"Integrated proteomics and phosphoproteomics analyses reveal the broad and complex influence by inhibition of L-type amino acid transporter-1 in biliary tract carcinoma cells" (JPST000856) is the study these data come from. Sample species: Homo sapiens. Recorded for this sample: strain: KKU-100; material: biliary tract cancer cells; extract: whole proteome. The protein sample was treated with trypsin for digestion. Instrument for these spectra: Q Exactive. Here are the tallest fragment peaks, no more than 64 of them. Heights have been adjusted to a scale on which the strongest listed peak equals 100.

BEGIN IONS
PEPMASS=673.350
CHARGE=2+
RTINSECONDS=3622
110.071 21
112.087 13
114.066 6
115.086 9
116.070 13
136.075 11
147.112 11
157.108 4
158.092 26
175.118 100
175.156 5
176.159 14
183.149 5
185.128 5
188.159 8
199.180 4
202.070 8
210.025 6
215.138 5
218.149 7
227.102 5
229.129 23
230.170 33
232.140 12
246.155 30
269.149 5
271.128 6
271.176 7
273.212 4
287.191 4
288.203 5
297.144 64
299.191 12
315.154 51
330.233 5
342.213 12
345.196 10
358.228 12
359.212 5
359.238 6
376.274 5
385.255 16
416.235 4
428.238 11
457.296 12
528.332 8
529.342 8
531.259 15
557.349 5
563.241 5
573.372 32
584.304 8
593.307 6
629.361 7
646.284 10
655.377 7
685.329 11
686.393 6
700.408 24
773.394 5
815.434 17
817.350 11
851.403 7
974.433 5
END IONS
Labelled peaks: 175.118 is y1+; 230.170 is whole tag; 158.092 is y1-NH3+; 700.408 is y6+; 815.434 is y7+; 531.259 is b3+; 112.087 is R-NH3 immonium; 817.350 is b6+; 345.196 is b1+; 646.284 is b4+; 529.342 is y4+; 271.176 is y2-NH3+; 288.203 is y2+; 157.108 is y1-H2O+; 416.235 is b2+
Assignment: [+229.1629]-DAN[+0.9840]N[+0.9840]GNLQLR (almost certain, 99%)
Modifications: a TMT 6/10/11-plex tag on the N-terminus, deamidation on N3 and deamidation on N4 | Share of listed intensity explained: 34% | Backbone bonds with an ion: 7 of 9 | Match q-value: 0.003 | Taxon: Homo sapiens | Observed mass: 1344.685 Da | Residues whose order the peaks leave open: G5-N6, L7-Q8